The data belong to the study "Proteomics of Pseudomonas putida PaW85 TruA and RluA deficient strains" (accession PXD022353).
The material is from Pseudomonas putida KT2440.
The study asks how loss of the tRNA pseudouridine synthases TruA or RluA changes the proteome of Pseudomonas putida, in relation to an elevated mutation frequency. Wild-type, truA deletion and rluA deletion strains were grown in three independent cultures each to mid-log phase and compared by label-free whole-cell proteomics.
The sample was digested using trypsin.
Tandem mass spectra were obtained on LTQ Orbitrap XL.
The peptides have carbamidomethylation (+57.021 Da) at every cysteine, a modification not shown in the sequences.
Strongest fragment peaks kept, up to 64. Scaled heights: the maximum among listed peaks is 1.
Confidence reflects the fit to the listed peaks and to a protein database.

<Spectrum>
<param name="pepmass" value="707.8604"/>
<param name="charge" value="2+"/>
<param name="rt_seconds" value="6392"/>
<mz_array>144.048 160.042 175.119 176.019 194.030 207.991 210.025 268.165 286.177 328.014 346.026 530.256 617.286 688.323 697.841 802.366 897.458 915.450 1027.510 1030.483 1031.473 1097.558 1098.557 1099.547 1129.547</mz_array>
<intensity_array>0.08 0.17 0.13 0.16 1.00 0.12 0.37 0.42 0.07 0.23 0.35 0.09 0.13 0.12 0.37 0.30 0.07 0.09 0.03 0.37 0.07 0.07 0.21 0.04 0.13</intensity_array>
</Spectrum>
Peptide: ATIVDLNASPEER 99%
Mods: none
Theoretical neutral mass: 1413.7100 Da
Mass error: -2.6 ppm
Intensity explained: 36%
Bond coverage: 8 of 12
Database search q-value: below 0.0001
Measured neutral mass: 1413.706 Da
Residues whose order the peaks leave open: A1-I3, P10-E12
Marked peaks:
m/z 268.165: b3-H2O+
m/z 1030.483: y9+
m/z 802.366: y7+
m/z 617.286: y5+
m/z 175.119: y1+
m/z 1129.547: y10+
m/z 688.323: y6+
m/z 530.256: y4+
m/z 915.450: y8+
m/z 286.177: b3+